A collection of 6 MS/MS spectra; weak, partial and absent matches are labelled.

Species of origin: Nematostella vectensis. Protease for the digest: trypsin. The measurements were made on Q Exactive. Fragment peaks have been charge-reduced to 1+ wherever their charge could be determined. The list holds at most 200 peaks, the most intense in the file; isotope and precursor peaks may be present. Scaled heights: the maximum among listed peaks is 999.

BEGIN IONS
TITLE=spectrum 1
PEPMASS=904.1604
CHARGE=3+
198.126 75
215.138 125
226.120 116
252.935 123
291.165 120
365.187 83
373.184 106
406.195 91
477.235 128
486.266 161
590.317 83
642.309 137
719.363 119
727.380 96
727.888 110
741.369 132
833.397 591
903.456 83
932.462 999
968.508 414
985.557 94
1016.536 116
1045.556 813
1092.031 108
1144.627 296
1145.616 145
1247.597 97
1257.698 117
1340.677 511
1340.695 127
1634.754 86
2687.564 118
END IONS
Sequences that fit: {"LEEAAQVNLPQFLLVLVNELADGSK": "very high, 99%"}
Error: +0.2 ppm | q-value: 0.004
Ions assigned: 932.462 (y9), 1045.556 (y10), 833.397 (y8), 1340.677 (b12), 968.508 (b9), 1144.627 (y11), 642.309 (b6), 741.369 (b7), 477.235 (y5), 215.138 (a2), 291.165 (y3), 719.363 (y7), 1257.698 (y12), 226.120 (int(PQ)), 985.557 (y18²⁺), 406.195 (y4), 590.317 (y6), 198.126 (int(PQ-CO))

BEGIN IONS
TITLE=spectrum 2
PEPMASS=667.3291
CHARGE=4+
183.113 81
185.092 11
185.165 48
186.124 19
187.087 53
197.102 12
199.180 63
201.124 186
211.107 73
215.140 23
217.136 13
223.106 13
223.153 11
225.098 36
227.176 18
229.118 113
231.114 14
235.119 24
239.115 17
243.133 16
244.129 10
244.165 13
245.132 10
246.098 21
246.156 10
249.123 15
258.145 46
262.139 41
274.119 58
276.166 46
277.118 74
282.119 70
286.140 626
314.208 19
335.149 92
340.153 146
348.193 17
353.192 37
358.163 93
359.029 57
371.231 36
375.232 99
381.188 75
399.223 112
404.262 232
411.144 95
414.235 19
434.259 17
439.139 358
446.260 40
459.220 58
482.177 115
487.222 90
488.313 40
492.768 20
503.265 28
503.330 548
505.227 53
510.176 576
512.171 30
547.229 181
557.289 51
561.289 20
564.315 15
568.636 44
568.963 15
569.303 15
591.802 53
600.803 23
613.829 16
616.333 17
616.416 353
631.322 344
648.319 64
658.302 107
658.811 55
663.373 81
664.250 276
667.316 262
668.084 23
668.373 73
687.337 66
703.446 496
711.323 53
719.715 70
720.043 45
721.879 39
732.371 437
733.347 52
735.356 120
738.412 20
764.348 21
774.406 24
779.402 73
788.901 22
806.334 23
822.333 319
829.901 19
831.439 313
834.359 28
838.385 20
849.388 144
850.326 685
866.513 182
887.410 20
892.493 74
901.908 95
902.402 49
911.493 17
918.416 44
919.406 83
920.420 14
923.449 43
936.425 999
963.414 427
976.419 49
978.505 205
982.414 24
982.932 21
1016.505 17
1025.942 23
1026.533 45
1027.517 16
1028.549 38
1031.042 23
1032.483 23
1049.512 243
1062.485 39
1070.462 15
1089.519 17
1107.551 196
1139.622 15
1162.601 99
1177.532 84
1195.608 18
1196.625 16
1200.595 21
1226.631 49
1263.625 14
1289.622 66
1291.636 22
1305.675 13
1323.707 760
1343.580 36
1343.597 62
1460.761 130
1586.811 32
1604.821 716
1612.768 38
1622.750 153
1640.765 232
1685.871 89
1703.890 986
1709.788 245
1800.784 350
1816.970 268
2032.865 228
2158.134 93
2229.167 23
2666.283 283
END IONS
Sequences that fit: {"C[+39.9949]GTHAPGWIVGSHPSLC[+57.0215]YSLVTRK": "moderate, 70%", "none of these": "very low, 30%"}
Ions assigned: 1703.890 (y15), 1323.707 (y11), 1604.821 (y14), 850.326 (b8), 510.176 (b5), 503.330 (y4), 703.446 (y6), 963.414 (b9), 439.139 (b4), 616.416 (y5), 1800.784 (b17), 822.333 (a8), 2666.283 (parent), 664.250 (b7), 1816.970 (y16), 404.262 (y3), 1640.765 (b16), 2032.865 (b19-H2O), 201.124 (int(SL)), 866.513 (y7), 1622.750 (b16-H2O), 1460.761 (y12), 411.144 (a4), 1685.871 (y15-H2O), 183.113 (int(SL-H2O)), 381.188 (int(VGSH)), 282.119 (int(GSH)), 719.715 (y19³⁺), 1343.597 (b13), 1026.533 (y8), 720.043 (y19³⁺ 13C), 568.636 (y15³⁺), 1062.485 (b10), 721.879 (y12-H2O²⁺), 1612.768 (a16), 225.098 (int(SH)), 1586.811 (y14-H2O), 774.406 (y13²⁺), 235.119 (int(HP)), 1025.942 (b19²⁺), 764.348 (b15²⁺), 314.208 (int(LVT)), 239.115 (int(TH)), 613.829 (y10²⁺), 1139.622 (y9), 197.102 (int(SH-CO)), 185.092 (int(PS)), 244.129 (int(VGS))

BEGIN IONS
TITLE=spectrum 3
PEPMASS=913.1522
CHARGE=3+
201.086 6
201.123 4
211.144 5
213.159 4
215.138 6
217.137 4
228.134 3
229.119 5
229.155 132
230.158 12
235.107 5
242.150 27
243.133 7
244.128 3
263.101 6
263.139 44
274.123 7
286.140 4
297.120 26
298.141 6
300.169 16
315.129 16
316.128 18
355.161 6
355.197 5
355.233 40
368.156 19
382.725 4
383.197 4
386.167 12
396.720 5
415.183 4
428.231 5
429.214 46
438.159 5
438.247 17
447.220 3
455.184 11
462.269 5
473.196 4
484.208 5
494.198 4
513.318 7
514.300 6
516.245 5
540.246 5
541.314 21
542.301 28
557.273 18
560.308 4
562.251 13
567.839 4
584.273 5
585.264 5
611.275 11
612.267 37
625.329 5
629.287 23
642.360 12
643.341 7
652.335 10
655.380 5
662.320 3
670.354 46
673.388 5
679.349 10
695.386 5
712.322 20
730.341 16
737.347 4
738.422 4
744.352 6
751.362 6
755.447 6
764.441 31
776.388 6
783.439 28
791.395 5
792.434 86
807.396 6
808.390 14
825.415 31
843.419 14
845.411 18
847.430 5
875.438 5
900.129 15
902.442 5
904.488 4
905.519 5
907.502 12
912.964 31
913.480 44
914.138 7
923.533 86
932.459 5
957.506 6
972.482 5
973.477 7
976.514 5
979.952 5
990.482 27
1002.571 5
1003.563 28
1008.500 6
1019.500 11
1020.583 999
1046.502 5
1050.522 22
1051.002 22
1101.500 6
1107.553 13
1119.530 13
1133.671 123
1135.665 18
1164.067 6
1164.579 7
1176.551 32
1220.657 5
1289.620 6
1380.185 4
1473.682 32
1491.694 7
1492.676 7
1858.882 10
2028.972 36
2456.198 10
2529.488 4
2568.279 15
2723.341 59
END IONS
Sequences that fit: {"EANASGVTLFEGLDSILPPSRPSGLPL": "high, 90%"}
Error: +0.5 ppm | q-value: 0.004
Ions assigned: 1020.583 (y10), 229.155 (y2), 1133.671 (y11), 923.533 (y9), 612.267 (b7-NH3), 1176.551 (b12), 1473.682 (b15-H2O), 825.415 (b9-H2O), 1003.563 (y10-NH3), 990.482 (b10), 297.120 (b3-H2O), 629.287 (b7), 712.322 (b8-H2O), 368.156 (b4-H2O), 438.247 (int(PPSR)), 730.341 (b8), 315.129 (b3), 843.419 (b9), 1119.530 (b11), 386.167 (b4), 230.158 (y2 13C), 455.184 (b5-H2O), 611.275 (b7-H2O), 1491.694 (b15), 215.138 (int(TL)), 201.086 (b2), 462.269 (y9²⁺), 905.519 (y9-H2O), 1002.571 (y10-H2O), 972.482 (b10-H2O), 355.197 (int(PSGL)), 229.119 (int(LD)), 211.144 (y2-H2O), 415.183 (int(EGLD)), 473.196 (b5), 201.123 (int(VT)), 286.140 (int(GLD)), 447.220 (int(LFEG)), 244.128 (int(SGV))

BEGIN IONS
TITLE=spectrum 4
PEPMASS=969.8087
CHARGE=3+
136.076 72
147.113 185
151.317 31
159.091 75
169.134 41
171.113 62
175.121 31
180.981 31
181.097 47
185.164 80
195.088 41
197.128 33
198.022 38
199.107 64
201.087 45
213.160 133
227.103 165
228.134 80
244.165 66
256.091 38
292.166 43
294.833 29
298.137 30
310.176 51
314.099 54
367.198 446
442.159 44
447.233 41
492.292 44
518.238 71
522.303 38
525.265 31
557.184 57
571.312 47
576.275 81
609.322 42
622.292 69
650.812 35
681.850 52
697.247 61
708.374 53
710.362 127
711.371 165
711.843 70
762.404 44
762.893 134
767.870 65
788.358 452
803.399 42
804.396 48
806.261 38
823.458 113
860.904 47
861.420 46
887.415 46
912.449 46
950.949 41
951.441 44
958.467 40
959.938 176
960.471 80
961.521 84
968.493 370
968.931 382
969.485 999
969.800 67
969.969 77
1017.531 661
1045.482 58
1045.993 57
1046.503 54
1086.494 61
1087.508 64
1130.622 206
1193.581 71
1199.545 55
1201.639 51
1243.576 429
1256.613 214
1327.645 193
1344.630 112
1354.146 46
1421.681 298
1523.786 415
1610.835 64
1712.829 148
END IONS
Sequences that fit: {"KAPEYNLTFEPTAVTPIEDRDNC[+57.0215]PK at M+2": "high, 90%"}
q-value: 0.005
Ions assigned: 1243.576 (y10), 147.113 (y1), 1712.829 (y15), 1344.630 (y11), 136.076 (immonium Y), 518.238 (y4), 1193.581 (b10), 622.292 (y10²⁺), 244.165 (y2), 1045.482 (y18²⁺), 1045.993 (y18²⁺ 13C), 1046.503 (y18²⁺ 13C2), 912.449 (y16-H2O²⁺)

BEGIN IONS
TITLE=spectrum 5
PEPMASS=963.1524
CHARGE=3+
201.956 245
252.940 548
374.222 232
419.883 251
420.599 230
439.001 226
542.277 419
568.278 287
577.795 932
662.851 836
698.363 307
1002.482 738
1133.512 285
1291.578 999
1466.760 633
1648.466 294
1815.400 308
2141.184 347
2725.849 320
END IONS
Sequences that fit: {"TSAP[+15.9949]GGGSAAAAIAAIGAALGTMVGFMSYGNK at M+1": "low, 55%", "none of these": "low, 45%"}
Ions assigned: 1291.578 (y12), 1002.482 (y9), 568.278 (y5), 1133.512 (y10)

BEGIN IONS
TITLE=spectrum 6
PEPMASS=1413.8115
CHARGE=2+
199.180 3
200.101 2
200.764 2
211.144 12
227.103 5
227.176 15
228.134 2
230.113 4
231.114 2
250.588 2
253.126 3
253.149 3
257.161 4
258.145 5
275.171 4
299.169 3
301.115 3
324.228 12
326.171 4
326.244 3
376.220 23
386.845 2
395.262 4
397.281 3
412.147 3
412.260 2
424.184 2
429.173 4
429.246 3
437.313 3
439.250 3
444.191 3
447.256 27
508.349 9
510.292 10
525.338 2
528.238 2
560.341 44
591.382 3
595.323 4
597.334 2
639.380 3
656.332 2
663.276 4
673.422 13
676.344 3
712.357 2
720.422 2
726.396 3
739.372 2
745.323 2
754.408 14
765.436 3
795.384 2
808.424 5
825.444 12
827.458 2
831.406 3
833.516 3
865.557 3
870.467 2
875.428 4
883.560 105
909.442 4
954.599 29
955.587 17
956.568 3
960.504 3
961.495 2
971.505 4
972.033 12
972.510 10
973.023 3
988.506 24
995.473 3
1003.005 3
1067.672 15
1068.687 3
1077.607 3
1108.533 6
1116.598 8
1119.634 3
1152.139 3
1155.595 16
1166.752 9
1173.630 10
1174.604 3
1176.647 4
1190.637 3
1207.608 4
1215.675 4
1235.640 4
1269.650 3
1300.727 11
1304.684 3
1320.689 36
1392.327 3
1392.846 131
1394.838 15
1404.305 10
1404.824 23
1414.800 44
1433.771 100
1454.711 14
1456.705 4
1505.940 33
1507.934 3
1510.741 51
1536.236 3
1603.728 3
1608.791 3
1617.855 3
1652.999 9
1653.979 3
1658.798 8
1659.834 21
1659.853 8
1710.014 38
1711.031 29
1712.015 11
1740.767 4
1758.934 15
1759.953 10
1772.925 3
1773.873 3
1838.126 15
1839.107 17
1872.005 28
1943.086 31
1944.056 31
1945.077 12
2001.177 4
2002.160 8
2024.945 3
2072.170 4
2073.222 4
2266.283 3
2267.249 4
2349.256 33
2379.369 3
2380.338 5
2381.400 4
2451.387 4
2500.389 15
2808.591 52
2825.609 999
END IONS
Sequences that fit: {"ILVAQNDAYKGFLPEVLAPLILATQK at M+1": "very high, 99%"}
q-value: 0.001
Ions assigned: 2825.609 (parent), 1392.846 (y13), 883.560 (y8), 1433.771 (b13), 560.341 (y5), 1710.014 (y16), 1320.689 (b12), 1505.940 (y14), 1943.086 (b18), 1711.031 (y16 13C), 954.599 (y9), 1872.005 (b17), 447.256 (y4), 988.506 (b9), 376.220 (y3), 1155.595 (b11-H2O), 2500.389 (y23), 227.176 (b2), 1067.672 (y10), 1838.126 (y17), 1758.934 (b16), 754.408 (b7), 673.422 (y6), 972.033 (b18²⁺), 825.444 (b8), 324.228 (int(PLI)), 1173.630 (b11), 1404.305 (parent-H2O²⁺), 1759.953 (b16 13C), 510.292 (int(PEVLA)), 508.349 (int(PLILA)), 1652.999 (y15), 1166.752 (y11), 1659.853 (b15), 1116.598 (b10), 808.424 (b8-NH3), 258.145 (y2-NH3), 429.173 (int(AQND)), 2001.177 (y18), 395.262 (int(LAPL)), 275.171 (y2), 326.171 (int(PEV)), 257.161 (y2-H2O), 2266.283 (b21), 2379.369 (b22), 397.281 (b4), 429.246 (y4-H2O), 639.380 (b6), 437.313 (int(PLIL)), 326.244 (b3), 301.115 (int(NDA)), 199.180 (a2), 299.169 (int(VAQ)), 865.557 (y8-H2O), 525.338 (b5)